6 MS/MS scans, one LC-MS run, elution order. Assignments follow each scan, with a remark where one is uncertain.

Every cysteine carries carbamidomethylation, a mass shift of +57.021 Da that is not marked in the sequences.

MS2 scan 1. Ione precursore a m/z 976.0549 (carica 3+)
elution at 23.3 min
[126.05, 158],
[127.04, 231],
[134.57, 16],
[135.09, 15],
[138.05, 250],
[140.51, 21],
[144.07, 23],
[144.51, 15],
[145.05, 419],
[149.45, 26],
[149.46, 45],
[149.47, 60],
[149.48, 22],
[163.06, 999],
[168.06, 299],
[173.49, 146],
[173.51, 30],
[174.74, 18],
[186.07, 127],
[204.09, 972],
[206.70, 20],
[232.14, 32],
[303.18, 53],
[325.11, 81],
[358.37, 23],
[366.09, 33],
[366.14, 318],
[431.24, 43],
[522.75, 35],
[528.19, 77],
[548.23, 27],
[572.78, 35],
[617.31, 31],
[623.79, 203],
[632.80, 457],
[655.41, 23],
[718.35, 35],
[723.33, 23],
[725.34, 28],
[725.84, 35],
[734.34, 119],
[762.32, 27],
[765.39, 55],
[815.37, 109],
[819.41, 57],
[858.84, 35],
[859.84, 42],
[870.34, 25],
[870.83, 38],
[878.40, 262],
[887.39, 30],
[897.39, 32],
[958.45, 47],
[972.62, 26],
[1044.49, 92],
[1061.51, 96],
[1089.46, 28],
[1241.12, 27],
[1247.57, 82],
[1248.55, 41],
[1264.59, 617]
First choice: QN[+1864.6342]TTWQAGR [probable, 90%]
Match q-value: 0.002
Protein: Cathepsin B (Ctsb, P10605)
Position in protein: 37-45
Order not shown by the fragments: Q1-N2
Ions assigned:
[126.05, 158] (unassigned),
[127.04, 231] (unassigned),
[134.57, 16] (unassigned),
[135.09, 15] (unassigned),
[138.05, 250] (HexNAc fragment),
[140.51, 21] (unassigned),
[144.07, 23] (HexNAc fragment),
[144.51, 15] (unassigned),
[145.05, 419] (unassigned),
[149.45, 26] (unassigned),
[149.46, 45] (unassigned),
[149.47, 60] (unassigned),
[149.48, 22] (unassigned),
[163.06, 999] (unassigned),
[168.06, 299] (HexNAc-2H2O),
[173.49, 146] (unassigned),
[173.51, 30] (unassigned),
[174.74, 18] (unassigned),
[186.07, 127] (HexNAc-H2O),
[204.09, 972] (HexNAc),
[206.70, 20] (unassigned),
[232.14, 32] (y2),
[303.18, 53] (y3),
[325.11, 81] (unassigned),
[358.37, 23] (unassigned),
[366.09, 33] (unassigned),
[366.14, 318] (HexHexNAc),
[431.24, 43] (y4),
[522.75, 35] (unassigned),
[528.19, 77] (Hex2HexNAc),
[548.23, 27] (unassigned),
[572.78, 35] (unassigned),
[617.31, 31] (y5),
[623.79, 203] (unassigned),
[632.80, 457] (Y1^2+),
[655.41, 23] (unassigned),
[718.35, 35] (y6),
[723.33, 23] (unassigned),
[725.34, 28] (unassigned),
[725.84, 35] (unassigned),
[734.34, 119] (Y2^2+),
[762.32, 27] (unassigned),
[765.39, 55] (unassigned),
[815.37, 109] (Y3^2+),
[819.41, 57] (y7),
[858.84, 35] (unassigned),
[859.84, 42] (unassigned),
[870.34, 25] (unassigned),
[870.83, 38] (unassigned),
[878.40, 262] (unassigned),
[887.39, 30] (b8),
[897.39, 32] (unassigned),
[958.45, 47] (unassigned),
[972.62, 26] (unassigned),
[1044.49, 92] (unassigned),
[1061.51, 96] (Y0),
[1089.46, 28] (unassigned),
[1241.12, 27] (unassigned),
[1247.57, 82] (unassigned),
[1248.55, 41] (unassigned),
[1264.59, 617] (Y1)

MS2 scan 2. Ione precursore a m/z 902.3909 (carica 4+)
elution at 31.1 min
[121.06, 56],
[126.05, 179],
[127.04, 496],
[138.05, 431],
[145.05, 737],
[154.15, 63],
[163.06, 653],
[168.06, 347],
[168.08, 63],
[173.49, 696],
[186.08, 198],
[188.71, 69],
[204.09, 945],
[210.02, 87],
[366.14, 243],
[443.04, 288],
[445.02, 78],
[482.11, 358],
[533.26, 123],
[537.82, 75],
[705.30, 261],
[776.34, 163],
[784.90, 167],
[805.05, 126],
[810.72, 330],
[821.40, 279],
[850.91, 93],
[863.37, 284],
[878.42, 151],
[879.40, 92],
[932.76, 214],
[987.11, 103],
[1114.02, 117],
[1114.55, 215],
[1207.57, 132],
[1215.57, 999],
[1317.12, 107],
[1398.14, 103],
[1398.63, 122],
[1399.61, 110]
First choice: no reliable match

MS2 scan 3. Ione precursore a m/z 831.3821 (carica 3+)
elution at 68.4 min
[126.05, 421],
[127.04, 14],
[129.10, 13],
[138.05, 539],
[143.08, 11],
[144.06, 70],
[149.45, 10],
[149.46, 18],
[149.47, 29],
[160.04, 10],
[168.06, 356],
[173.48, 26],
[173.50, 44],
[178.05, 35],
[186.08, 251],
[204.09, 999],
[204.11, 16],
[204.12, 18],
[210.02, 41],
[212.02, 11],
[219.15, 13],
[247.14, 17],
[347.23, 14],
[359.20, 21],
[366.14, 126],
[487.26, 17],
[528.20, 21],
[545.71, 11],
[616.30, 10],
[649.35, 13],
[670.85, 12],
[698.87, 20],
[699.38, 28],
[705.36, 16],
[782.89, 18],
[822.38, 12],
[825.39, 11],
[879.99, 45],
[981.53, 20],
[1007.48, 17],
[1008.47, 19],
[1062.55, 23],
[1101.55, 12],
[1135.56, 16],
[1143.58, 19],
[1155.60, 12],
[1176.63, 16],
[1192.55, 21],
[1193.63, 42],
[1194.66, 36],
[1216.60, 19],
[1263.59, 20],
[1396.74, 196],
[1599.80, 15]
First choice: VFGSQN[+1298.4760]LTTVK [probable, 90%]
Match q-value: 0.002
Protein: Hypoxia up-regulated protein 1 (Hyou1, Q9JKR6)
Position in protein: 510-520
Order not shown by the fragments: V1-F2, G3-T8, T9-K11
Ions assigned:
[126.05, 421] (unassigned),
[127.04, 14] (unassigned),
[129.10, 13] (y1-H2O),
[138.05, 539] (HexNAc fragment),
[143.08, 11] (unassigned),
[144.06, 70] (HexNAc fragment),
[149.45, 10] (unassigned),
[149.46, 18] (unassigned),
[149.47, 29] (unassigned),
[160.04, 10] (unassigned),
[168.06, 356] (HexNAc-2H2O),
[173.48, 26] (unassigned),
[173.50, 44] (unassigned),
[178.05, 35] (unassigned),
[186.08, 251] (HexNAc-H2O),
[204.09, 999] (HexNAc),
[204.11, 16] (unassigned),
[204.12, 18] (unassigned),
[210.02, 41] (unassigned),
[212.02, 11] (unassigned),
[219.15, 13] (a2),
[247.14, 17] (b2),
[347.23, 14] (y3),
[359.20, 21] (unassigned),
[366.14, 126] (HexHexNAc),
[487.26, 17] (unassigned),
[528.20, 21] (Hex2HexNAc),
[545.71, 11] (unassigned),
[616.30, 10] (unassigned),
[649.35, 13] (unassigned),
[670.85, 12] (unassigned),
[698.87, 20] (Y1^2+),
[699.38, 28] (Y1^2+ isotope),
[705.36, 16] (unassigned),
[782.89, 18] (unassigned),
[822.38, 12] (unassigned),
[825.39, 11] (unassigned),
[879.99, 45] (unassigned),
[981.53, 20] (unassigned),
[1007.48, 17] (unassigned),
[1008.47, 19] (unassigned),
[1062.55, 23] (unassigned),
[1101.55, 12] (unassigned),
[1135.56, 16] (unassigned),
[1143.58, 19] (unassigned),
[1155.60, 12] (unassigned),
[1176.63, 16] (unassigned),
[1192.55, 21] (unassigned),
[1193.63, 42] (Y0),
[1194.66, 36] (unassigned),
[1216.60, 19] (unassigned),
[1263.59, 20] (unassigned),
[1396.74, 196] (Y1),
[1599.80, 15] (Y2)

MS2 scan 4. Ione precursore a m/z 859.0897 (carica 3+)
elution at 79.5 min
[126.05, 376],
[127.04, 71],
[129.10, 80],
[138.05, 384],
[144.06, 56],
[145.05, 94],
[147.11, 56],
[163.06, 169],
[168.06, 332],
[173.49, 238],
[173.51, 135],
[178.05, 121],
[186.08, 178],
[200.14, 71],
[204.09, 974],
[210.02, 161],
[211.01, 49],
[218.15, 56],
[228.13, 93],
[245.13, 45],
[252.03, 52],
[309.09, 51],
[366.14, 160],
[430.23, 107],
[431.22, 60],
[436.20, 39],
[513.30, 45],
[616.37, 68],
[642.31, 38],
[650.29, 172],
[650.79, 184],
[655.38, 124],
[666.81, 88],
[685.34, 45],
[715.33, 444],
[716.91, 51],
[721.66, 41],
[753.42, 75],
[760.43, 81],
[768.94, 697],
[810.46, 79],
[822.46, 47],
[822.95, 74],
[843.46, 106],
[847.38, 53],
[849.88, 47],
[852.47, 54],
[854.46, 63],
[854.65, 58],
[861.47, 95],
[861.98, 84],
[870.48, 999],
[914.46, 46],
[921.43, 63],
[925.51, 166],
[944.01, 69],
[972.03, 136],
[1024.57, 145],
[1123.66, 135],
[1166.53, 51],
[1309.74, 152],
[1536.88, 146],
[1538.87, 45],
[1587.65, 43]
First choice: NISVVVATHSPTLAK with an N-glycan of about 1038 Da, composition not settled [probable, 90%]
Ions assigned:
[126.05, 376] (unassigned),
[127.04, 71] (unassigned),
[129.10, 80] (y1-H2O),
[138.05, 384] (HexNAc fragment),
[144.06, 56] (HexNAc fragment),
[145.05, 94] (unassigned),
[147.11, 56] (y1),
[163.06, 169] (unassigned),
[168.06, 332] (HexNAc-2H2O),
[173.49, 238] (unassigned),
[173.51, 135] (unassigned),
[178.05, 121] (unassigned),
[186.08, 178] (HexNAc-H2O),
[200.14, 71] (a2),
[204.09, 974] (HexNAc),
[210.02, 161] (unassigned),
[211.01, 49] (unassigned),
[218.15, 56] (y2),
[228.13, 93] (b2),
[245.13, 45] (unassigned),
[252.03, 52] (unassigned),
[309.09, 51] (unassigned),
[366.14, 160] (HexHexNAc),
[430.23, 107] (unassigned),
[431.22, 60] (unassigned),
[436.20, 39] (unassigned),
[513.30, 45] (b5),
[616.37, 68] (y6),
[642.31, 38] (unassigned),
[650.29, 172] (unassigned),
[650.79, 184] (unassigned),
[655.38, 124] (y13^2+),
[666.81, 88] (unassigned),
[685.34, 45] (unassigned),
[715.33, 444] (unassigned),
[716.91, 51] (unassigned),
[721.66, 41] (unassigned),
[753.42, 75] (y7),
[760.43, 81] (unassigned),
[768.94, 697] (Y0^2+),
[810.46, 79] (unassigned),
[822.46, 47] (unassigned),
[822.95, 74] (unassigned),
[843.46, 106] (unassigned),
[847.38, 53] (unassigned),
[849.88, 47] (unassigned),
[852.47, 54] (unassigned),
[854.46, 63] (y8),
[854.65, 58] (unassigned),
[861.47, 95] (unassigned),
[861.98, 84] (unassigned),
[870.48, 999] (Y1^2+),
[914.46, 46] (unassigned),
[921.43, 63] (unassigned),
[925.51, 166] (y9),
[944.01, 69] (unassigned),
[972.03, 136] (Y2^2+),
[1024.57, 145] (y10),
[1123.66, 135] (y11),
[1166.53, 51] (unassigned),
[1309.74, 152] (y13),
[1536.88, 146] (Y0),
[1538.87, 45] (unassigned),
[1587.65, 43] (unassigned)

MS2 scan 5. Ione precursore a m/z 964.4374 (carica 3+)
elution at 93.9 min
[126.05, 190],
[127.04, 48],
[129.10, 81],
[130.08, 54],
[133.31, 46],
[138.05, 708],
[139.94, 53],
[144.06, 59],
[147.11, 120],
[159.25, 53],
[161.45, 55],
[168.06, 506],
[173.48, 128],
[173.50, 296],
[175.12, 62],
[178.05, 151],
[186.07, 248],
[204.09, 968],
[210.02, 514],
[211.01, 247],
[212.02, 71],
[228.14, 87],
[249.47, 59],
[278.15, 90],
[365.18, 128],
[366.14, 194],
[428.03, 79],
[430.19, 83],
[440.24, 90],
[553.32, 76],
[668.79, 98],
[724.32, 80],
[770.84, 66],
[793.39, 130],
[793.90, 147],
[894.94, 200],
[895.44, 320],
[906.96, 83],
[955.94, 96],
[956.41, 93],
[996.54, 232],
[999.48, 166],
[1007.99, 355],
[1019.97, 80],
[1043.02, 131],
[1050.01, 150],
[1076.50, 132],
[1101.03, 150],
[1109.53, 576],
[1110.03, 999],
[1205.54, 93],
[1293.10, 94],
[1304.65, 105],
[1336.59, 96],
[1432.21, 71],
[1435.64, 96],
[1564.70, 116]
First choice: SDLNPANGSYPFQALHQR with an N-glycan of about 876 Da, composition not settled [probable, 90%]
Ions assigned:
[126.05, 190] (unassigned),
[127.04, 48] (unassigned),
[129.10, 81] (unassigned),
[130.08, 54] (unassigned),
[133.31, 46] (unassigned),
[138.05, 708] (HexNAc fragment),
[139.94, 53] (unassigned),
[144.06, 59] (HexNAc fragment),
[147.11, 120] (unassigned),
[159.25, 53] (unassigned),
[161.45, 55] (unassigned),
[168.06, 506] (HexNAc-2H2O),
[173.48, 128] (unassigned),
[173.50, 296] (unassigned),
[175.12, 62] (y1),
[178.05, 151] (unassigned),
[186.07, 248] (HexNAc-H2O),
[204.09, 968] (HexNAc),
[210.02, 514] (unassigned),
[211.01, 247] (unassigned),
[212.02, 71] (unassigned),
[228.14, 87] (LN internal),
[249.47, 59] (unassigned),
[278.15, 90] (unassigned),
[365.18, 128] (unassigned),
[366.14, 194] (HexHexNAc),
[428.03, 79] (unassigned),
[430.19, 83] (b4),
[440.24, 90] (y3),
[553.32, 76] (y4),
[668.79, 98] (unassigned),
[724.32, 80] (unassigned),
[770.84, 66] (unassigned),
[793.39, 130] (y14^2+),
[793.90, 147] (unassigned),
[894.94, 200] (unassigned),
[895.44, 320] (unassigned),
[906.96, 83] (y16^2+),
[955.94, 96] (y17-NH3^2+),
[956.41, 93] (unassigned),
[996.54, 232] (y8),
[999.48, 166] (unassigned),
[1007.99, 355] (Y0^2+),
[1019.97, 80] (unassigned),
[1043.02, 131] (unassigned),
[1050.01, 150] (unassigned),
[1076.50, 132] (unassigned),
[1101.03, 150] (unassigned),
[1109.53, 576] (Y1^2+),
[1110.03, 999] (Y1^2+ isotope),
[1205.54, 93] (unassigned),
[1293.10, 94] (unassigned),
[1304.65, 105] (unassigned),
[1336.59, 96] (unassigned),
[1432.21, 71] (unassigned),
[1435.64, 96] (unassigned),
[1564.70, 116] (unassigned)

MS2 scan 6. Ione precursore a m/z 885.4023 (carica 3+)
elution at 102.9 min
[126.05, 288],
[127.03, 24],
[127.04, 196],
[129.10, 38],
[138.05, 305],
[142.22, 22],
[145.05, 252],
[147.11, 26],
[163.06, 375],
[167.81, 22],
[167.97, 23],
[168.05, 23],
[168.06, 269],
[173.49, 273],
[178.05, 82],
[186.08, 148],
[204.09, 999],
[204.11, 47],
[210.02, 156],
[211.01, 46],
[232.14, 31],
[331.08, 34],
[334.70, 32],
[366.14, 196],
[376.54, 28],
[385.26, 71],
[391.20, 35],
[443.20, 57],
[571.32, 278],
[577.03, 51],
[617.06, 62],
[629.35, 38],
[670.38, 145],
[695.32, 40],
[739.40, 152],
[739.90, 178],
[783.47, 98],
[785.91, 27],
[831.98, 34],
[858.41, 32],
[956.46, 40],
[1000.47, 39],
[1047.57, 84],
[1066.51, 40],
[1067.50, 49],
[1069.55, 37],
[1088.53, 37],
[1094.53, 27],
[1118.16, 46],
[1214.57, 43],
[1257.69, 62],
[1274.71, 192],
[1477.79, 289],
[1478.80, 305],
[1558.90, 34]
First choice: LN[+1378.4757]YTLVGEPLR with an M+1 precursor [probable, 90%]
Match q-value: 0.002
Order not shown by the fragments: L1-N2, G7-E8, P9-R11
Ions assigned:
[126.05, 288] (unassigned),
[127.03, 24] (unassigned),
[127.04, 196] (unassigned),
[129.10, 38] (unassigned),
[138.05, 305] (HexNAc fragment),
[142.22, 22] (unassigned),
[145.05, 252] (unassigned),
[147.11, 26] (unassigned),
[163.06, 375] (unassigned),
[167.81, 22] (unassigned),
[167.97, 23] (unassigned),
[168.05, 23] (unassigned),
[168.06, 269] (HexNAc-2H2O),
[173.49, 273] (unassigned),
[178.05, 82] (unassigned),
[186.08, 148] (HexNAc-H2O),
[204.09, 999] (HexNAc),
[204.11, 47] (unassigned),
[210.02, 156] (unassigned),
[211.01, 46] (unassigned),
[232.14, 31] (unassigned),
[331.08, 34] (unassigned),
[334.70, 32] (unassigned),
[366.14, 196] (HexHexNAc),
[376.54, 28] (unassigned),
[385.26, 71] (y3),
[391.20, 35] (b3),
[443.20, 57] (unassigned),
[571.32, 278] (y5),
[577.03, 51] (unassigned),
[617.06, 62] (unassigned),
[629.35, 38] (unassigned),
[670.38, 145] (y6),
[695.32, 40] (unassigned),
[739.40, 152] (Y1^2+),
[739.90, 178] (Y1^2+ isotope),
[783.47, 98] (y7),
[785.91, 27] (unassigned),
[831.98, 34] (unassigned),
[858.41, 32] (unassigned),
[956.46, 40] (unassigned),
[1000.47, 39] (unassigned),
[1047.57, 84] (y9),
[1066.51, 40] (unassigned),
[1067.50, 49] (unassigned),
[1069.55, 37] (unassigned),
[1088.53, 37] (unassigned),
[1094.53, 27] (unassigned),
[1118.16, 46] (unassigned),
[1214.57, 43] (unassigned),
[1257.69, 62] (unassigned),
[1274.71, 192] (Y0),
[1477.79, 289] (Y1),
[1478.80, 305] (Y1 isotope),
[1558.90, 34] (unassigned)

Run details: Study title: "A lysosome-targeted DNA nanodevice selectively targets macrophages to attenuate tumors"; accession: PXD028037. Sample organism: Mus musculus. The peptides result from digestion with trypsin. MS/MS on Orbitrap Fusion Lumos, fragmentation by HCD.